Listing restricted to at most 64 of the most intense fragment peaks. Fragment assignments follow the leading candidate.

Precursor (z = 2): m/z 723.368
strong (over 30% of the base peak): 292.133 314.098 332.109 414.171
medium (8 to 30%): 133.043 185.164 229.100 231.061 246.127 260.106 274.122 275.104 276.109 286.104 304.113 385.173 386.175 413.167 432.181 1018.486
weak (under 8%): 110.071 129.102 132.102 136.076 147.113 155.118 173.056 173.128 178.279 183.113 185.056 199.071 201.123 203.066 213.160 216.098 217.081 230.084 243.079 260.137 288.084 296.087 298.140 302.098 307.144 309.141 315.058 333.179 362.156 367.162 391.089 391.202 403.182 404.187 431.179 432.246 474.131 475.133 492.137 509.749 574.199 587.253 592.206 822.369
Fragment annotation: 147.113 y1 +K, 333.179 y3 +GE, 432.246 y4 +V, 822.369 y7 +C(cam)TE, 1018.486 y9 +PV, 509.749 y9²⁺, 213.160 b2 +VL, 129.102 y1-H2O, 185.164 a2, 133.043 imm. C(cam)
Assignment: VLTNPVC(cam)TEVGEK (favoured, 70%)

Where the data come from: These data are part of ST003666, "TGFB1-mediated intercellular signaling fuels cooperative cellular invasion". Species of origin: Homo sapiens. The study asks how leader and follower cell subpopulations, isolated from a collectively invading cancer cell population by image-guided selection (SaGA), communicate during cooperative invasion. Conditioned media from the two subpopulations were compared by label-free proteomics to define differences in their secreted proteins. The proteins were cleaved with trypsin. Acquisition details: instrument Thermo Orbitrap Fusion Lumos Tribrid, fragmentation HCD.